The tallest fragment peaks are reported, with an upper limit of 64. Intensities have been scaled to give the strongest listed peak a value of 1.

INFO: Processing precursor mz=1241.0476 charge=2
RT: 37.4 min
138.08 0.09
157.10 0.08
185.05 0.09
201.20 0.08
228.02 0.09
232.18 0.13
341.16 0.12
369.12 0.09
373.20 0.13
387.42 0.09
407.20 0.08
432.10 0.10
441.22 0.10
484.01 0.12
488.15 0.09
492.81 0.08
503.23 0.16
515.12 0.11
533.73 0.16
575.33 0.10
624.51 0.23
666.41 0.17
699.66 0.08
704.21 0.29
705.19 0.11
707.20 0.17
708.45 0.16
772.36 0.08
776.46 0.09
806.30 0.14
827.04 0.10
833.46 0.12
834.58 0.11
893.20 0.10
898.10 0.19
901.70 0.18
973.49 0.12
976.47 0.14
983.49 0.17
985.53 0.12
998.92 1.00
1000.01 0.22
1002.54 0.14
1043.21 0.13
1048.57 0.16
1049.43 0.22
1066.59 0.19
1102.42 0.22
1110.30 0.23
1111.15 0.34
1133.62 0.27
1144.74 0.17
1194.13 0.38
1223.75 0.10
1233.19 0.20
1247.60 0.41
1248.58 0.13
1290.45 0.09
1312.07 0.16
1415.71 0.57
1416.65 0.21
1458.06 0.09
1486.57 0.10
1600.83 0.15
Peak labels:
232.18: y2 +GR
432.10: y4 +SL
503.23: y5 +A
704.21: y8 +GGS
833.46: y9 +E
1133.62: y12 +GQD
1247.60: y14 +GG
624.51: y14 2+
1415.71: y16 +PA
708.45: y16 2+
1486.57: y17 +A
772.36: y18 2+ +G
1600.83: y19 +G
707.20: b7
1066.59: b12
341.16: b4-H2O
575.33: b6-H2O
776.46: b8-H2O
1048.57: b12-H2O
1049.43: b12-NH3
157.10: b2-H2O or y1-H2O
705.19: y8 13C
1248.58: y14 13C
1416.65: y16 13C
Sequence: SSSPSFNSSGGAPAGGGQDEGGSASLGR, probable
Matched intensity: 40%
Bond coverage: 12 of 27
Protein: PDZ domain-containing protein 2 (Pdzd2, E9Q1M1)
Neutral mass: 2480.081 Da
Order taken from the database: S1-N7, P13-A14, G17-D19, G21-S23, S25-L26, G27-R28

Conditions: The sample originates from Mus musculus. Recorded for this sample: strain: Swiss; material: brain synaptic membrane fraction; time: postnatal day 15. The sample was digested using trypsin. The spectra come from Orbitrap Fusion, and fragmentation was by HCD. Fragment tolerance: 0.5 m/z.